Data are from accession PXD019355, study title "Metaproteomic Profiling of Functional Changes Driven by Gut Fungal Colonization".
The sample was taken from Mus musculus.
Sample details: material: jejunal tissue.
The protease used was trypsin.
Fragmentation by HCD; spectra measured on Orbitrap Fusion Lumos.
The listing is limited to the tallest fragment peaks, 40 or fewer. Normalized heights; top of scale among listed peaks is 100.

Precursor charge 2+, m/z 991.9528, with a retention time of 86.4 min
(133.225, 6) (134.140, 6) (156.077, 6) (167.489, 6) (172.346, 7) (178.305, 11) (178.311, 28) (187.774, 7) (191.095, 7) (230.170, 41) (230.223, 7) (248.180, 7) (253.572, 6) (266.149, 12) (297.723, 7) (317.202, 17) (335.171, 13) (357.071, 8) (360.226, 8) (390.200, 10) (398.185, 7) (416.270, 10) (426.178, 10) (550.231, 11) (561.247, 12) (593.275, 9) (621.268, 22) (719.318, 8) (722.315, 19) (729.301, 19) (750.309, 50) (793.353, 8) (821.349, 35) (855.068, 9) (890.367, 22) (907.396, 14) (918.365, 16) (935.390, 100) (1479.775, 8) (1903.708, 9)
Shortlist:
* [+229.1629]-C[+57.0215]C[+57.0215]AEANPPAC[+57.0215]YGTVLA: 80%
Annotation:
  230.170 whole tag
  266.149 PPA internal
  390.200 b1
  426.178 PPAC[+57.0215] internal
  550.231 b2
  593.275 a3
  621.268 b3
  722.315 a4
  750.309 b4
  793.353 a5
  821.349 b5
  907.396 a6
  918.365 b6-NH3
  935.390 b6